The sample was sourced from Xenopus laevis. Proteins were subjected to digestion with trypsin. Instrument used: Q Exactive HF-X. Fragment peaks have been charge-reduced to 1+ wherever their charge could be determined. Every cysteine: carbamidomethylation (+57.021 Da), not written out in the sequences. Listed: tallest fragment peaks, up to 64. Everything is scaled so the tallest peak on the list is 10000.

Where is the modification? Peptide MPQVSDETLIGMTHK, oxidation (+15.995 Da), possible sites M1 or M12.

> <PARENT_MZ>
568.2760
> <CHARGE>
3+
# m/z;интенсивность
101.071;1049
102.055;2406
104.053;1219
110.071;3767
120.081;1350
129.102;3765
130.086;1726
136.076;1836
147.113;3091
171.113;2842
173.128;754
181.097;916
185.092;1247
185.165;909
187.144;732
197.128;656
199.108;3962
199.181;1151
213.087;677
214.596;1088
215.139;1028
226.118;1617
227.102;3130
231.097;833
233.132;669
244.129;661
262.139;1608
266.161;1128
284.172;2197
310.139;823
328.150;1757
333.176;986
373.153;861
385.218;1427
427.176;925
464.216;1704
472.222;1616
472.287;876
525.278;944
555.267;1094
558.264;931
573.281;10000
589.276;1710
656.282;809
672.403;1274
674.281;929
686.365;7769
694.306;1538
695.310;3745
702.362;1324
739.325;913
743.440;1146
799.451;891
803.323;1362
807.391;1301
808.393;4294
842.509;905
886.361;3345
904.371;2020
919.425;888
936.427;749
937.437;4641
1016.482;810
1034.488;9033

The location is M1: M(ox)PQVSDETLIGMTHK. M1 fits y5 at 573.281, y6 at 686.365 and b8 at 904.371; the alternative, M12, fails to.

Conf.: 98%
Peak labels: 147.113: y1 | 284.172: y2 | 385.218: y3 | 573.281: y5 | 686.365: y6 | 799.451: y7 | 373.153: b3 | 472.222: b4 | 674.281: b6 | 803.323: b7 | 904.371: b8 | 129.102: y1-H2O | 130.086: y1-NH3 | 266.161: y2-H2O | 555.267: y5-H2O | 181.097: b2-CH4SO | 739.325: b7-CH4SO | 886.361: b8-H2O | 427.176: internal-GMTH | 101.071: imm(Q) | 102.055: imm(E) | 104.053: imm(M) | 110.071: imm(H)